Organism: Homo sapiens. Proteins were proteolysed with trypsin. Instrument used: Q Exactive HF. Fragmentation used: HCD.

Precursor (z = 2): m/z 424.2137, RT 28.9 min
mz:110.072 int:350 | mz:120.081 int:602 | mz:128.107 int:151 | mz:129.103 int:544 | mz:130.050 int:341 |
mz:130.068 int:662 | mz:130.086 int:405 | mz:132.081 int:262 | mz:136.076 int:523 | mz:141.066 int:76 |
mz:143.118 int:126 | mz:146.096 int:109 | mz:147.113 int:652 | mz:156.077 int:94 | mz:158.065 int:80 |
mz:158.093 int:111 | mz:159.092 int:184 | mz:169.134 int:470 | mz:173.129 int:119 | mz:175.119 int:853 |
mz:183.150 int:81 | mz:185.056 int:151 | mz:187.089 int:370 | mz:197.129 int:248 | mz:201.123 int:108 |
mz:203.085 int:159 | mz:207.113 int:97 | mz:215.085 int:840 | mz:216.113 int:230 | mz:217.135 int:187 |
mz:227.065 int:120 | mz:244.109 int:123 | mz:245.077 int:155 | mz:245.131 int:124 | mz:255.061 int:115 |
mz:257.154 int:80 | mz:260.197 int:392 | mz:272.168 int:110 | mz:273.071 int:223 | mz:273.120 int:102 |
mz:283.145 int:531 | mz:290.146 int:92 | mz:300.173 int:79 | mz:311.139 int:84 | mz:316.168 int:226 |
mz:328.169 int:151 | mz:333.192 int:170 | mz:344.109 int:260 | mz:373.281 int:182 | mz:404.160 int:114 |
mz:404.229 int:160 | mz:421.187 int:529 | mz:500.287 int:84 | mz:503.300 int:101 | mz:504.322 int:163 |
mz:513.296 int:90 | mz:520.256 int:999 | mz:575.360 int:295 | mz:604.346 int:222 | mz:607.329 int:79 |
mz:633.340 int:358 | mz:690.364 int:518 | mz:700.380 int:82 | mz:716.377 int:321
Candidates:
1) (+26)-MGLVMDR [probable, 90%]
Mods: an acetaldehyde adduct on the N-terminus; Calculated mass: 846.4092 Da; Precursor error: +4.3 ppm; Cleavages seen: 6 of 6; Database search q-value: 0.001; From protein: Heterogeneous nuclear ribonucleoprotein M (HNRNPM, P52272); Protein positions: 437-443; Measured neutral mass: 846.413 Da; Residues whose order the peaks leave open: none
Marked peaks:
y4 520.26
y1 175.12
b2 215.09
a1 130.07
y3 421.19
y6 690.36
a2 187.09
y5 633.34
b3 328.17
y3-17 404.16
y1-17 158.09
y2-17 273.12
y2 290.15
b1 158.07
a3 300.17